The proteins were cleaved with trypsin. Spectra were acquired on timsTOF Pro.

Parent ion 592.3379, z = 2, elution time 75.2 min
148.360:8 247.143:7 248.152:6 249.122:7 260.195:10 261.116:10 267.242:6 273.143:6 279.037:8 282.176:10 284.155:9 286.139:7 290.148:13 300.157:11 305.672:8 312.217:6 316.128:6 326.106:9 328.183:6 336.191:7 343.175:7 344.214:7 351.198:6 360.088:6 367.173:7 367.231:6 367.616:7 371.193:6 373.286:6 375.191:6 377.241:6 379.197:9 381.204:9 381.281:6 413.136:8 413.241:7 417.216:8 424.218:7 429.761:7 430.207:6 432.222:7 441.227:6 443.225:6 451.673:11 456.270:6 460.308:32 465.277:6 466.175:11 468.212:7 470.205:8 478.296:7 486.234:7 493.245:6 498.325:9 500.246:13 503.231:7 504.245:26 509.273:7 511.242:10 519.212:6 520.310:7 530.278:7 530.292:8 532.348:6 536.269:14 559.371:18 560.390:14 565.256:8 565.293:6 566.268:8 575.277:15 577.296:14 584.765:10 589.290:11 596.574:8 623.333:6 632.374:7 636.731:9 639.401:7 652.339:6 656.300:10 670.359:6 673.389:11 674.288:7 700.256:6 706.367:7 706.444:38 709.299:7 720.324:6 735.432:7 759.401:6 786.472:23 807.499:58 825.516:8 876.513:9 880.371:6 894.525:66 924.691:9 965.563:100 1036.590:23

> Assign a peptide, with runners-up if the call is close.
FAASTFVSILK
Assignment confidence: 0.99

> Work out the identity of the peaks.
- y2, 260.195
- b3, 290.148
- y3, 373.286
- y4, 460.308
- y5, 559.371
- b7-H2O, 706.367
- y6, 706.444
- y7, 807.499
- y8-H2O, 876.513
- y8, 894.525
- y9, 965.563
- y10, 1036.590